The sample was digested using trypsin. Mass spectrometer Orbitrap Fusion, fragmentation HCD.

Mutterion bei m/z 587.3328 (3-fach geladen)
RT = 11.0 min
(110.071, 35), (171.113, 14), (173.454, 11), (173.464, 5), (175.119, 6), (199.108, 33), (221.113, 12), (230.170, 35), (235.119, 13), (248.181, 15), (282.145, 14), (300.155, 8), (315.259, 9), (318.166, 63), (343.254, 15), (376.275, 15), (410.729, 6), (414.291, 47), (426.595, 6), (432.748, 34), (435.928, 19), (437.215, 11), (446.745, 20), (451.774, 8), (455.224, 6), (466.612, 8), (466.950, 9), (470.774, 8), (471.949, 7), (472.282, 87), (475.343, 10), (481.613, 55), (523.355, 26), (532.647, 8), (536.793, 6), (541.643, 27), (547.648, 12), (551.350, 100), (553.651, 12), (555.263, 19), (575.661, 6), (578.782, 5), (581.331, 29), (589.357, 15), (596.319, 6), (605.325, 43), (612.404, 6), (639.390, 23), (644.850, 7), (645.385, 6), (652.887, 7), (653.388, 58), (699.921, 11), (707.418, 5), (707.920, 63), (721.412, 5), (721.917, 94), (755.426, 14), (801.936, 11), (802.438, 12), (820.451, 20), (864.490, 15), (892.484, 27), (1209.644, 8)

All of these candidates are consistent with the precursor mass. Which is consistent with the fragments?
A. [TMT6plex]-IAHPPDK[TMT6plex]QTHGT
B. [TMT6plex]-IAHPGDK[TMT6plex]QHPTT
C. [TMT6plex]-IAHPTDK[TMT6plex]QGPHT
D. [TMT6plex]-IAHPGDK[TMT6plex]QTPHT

Result: B, [TMT6plex]-IAHPGDK[TMT6plex]QHPTT.

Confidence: firm
Peaks accounted for: immonium H (110.071), int. PT-28 (171.113), int. PT (199.108), y2 (221.113), cleaved tag (230.170), int. HP (235.119), y3-18 (300.155), a1 (315.259), y3 (318.166), b1 (343.254), b6(2+) (410.729), b2 (414.291), y4-18 (437.215), y4 (455.224), y6(2+) (470.774), a3 (523.355), b3 (551.350), parent-18(3+) (581.331), b7(2+) (589.357), y9-18(2+) (596.319), y9(2+) (605.325), b8(2+) (653.388), b9(2+) (721.917), int. PGDK[TMT6plex]Q (755.426), b6-18 (802.438), b6 (820.451), int. PGDK[TMT6plex]QH (892.484), y9 (1209.644)